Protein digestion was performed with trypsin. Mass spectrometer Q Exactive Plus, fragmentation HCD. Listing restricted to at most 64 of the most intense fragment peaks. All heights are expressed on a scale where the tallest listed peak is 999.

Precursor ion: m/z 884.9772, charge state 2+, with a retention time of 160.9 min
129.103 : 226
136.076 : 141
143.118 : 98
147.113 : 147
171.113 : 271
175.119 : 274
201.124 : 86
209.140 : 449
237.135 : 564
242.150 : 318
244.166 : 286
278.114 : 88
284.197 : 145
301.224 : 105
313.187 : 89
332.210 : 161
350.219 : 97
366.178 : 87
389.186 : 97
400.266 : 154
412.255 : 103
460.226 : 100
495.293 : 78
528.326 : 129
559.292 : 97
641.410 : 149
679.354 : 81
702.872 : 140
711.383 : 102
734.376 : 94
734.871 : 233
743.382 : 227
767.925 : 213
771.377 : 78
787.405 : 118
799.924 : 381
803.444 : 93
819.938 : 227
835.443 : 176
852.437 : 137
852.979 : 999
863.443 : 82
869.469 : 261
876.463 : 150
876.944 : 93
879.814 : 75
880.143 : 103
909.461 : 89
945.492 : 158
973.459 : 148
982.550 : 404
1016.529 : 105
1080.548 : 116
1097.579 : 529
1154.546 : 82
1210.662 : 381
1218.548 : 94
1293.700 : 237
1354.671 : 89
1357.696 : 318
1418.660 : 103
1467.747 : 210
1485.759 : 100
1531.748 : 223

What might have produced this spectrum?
{"VALQM[Oxidation]IDLC[Nethylmaleimide]LQRPK": "99%"}

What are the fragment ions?
129.103 is y1-H2O | 143.118 is a2 | 147.113 is y1 | 171.113 is b2 | 242.150 is internal LQ | 244.166 is y2 | 284.197 is b3 | 313.187 is internal ALQ | 389.186 is internal LQM[Oxidation] | 400.266 is y3 | 412.255 is b4 | 460.226 is internal ALQM[Oxidation] | 495.293 is b5-CH4SO | 528.326 is y4 | 559.292 is b5 | 641.410 is y5 | 679.354 is y10++ | 711.383 is y11-CH4SO++ | 734.376 is y11-H2O++ | 734.871 is y11-NH3++ | 743.382 is y11++ | 767.925 is y12-CH4SO++ | 787.405 is b7 | 799.924 is y12++ | 803.444 is y13-CH4SO++ | 835.443 is y13++ | 852.437 is y6-NH3 | 852.979 is precursor-CH4SO++ | 869.469 is y6 | 876.463 is precursor-NH3++ | 982.550 is y7 | 1080.548 is y8-NH3 | 1097.579 is y8 | 1210.662 is y9 | 1293.700 is y10-CH4SO | 1357.696 is y10 | 1467.747 is y11-H2O | 1485.759 is y11

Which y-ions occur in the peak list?
y1, y2, y3, y4, y5, y6, y7, y8, y9, y10, y11, y12 and y13.

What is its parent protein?
Pre-mRNA-processing factor 39 (Prp39, Q7KRW8), residues 886 to 899 (shared; other genes: 1).

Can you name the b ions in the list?
b2, b3, b4, b5 and b7.

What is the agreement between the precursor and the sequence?
Calculated m/z 884.9761 implies an error of +1.3 ppm.